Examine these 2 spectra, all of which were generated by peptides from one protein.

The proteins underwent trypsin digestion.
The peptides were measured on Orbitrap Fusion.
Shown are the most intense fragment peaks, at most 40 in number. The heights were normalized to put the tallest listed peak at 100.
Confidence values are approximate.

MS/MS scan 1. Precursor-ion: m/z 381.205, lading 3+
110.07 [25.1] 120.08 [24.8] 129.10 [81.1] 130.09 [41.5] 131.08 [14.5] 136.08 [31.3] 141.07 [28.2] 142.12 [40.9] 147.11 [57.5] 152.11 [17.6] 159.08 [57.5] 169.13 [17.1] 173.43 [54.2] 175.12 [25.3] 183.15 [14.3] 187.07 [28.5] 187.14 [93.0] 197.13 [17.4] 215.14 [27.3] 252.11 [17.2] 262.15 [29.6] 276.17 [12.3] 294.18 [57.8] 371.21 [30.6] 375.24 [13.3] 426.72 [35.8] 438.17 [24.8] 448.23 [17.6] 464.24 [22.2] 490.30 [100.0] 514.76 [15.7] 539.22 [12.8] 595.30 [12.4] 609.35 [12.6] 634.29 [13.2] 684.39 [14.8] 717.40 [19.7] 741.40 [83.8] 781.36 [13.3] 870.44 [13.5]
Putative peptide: LTGEGGHPVFK (0.99)
Peak labels: 110.07 is H immonium, 120.08 is F immonium, 129.10 is y1-18, 130.09 is y1-17, 131.08 is int. TG-28, 141.07 is int. TG-18, 147.11 is y1, 159.08 is int. TG, 187.07 is int. GE, 187.14 is a2, 197.13 is y3^2, 215.14 is b2, 252.11 is int. GGH, 276.17 is y2-18, 294.18 is y2, 371.21 is y7^2, 375.24 is y3-18, 426.72 is y8-18^2, 464.24 is y9^2, 490.30 is y4, 514.76 is y10^2, 634.29 is b7-18, 684.39 is y6, 741.40 is y7, 870.44 is y8

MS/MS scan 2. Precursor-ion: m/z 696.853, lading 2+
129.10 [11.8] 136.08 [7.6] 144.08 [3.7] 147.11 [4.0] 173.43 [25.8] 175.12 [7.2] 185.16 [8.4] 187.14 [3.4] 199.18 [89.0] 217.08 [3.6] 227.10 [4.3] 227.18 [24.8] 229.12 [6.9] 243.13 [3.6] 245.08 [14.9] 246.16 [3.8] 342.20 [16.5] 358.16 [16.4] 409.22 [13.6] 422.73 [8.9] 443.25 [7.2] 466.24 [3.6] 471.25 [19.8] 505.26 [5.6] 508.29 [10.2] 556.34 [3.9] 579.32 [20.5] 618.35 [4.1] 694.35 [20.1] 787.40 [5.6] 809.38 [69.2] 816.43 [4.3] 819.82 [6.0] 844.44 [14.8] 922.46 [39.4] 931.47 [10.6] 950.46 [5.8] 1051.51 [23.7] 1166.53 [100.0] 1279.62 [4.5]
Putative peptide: LIDEIDDAVYAR (0.99)
Peak labels: 136.08 is Y immonium, 175.12 is y1, 199.18 is a2, 217.08 is int. DE-28, 227.18 is b2, 229.12 is int. ID, 243.13 is int. EI, 245.08 is int. DE, 246.16 is y2, 342.20 is b3, 358.16 is int. IDE, 409.22 is y3, 443.25 is a4, 471.25 is b4, 508.29 is y4, 579.32 is y5, 694.35 is y6, 809.38 is y7, 922.46 is y8, 1051.51 is y9, 1166.53 is y10, 1279.62 is y11

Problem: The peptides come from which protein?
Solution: Arginine--tRNA ligase (argS, A0A3E2VFR1, Enterocloster citroniae).

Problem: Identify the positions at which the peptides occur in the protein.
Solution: LTGEGGHPVFK (66-76), LIDEIDDAVYAR (407-418).

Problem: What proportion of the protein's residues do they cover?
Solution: The covered part amounts to 23 of 595 residues (4%).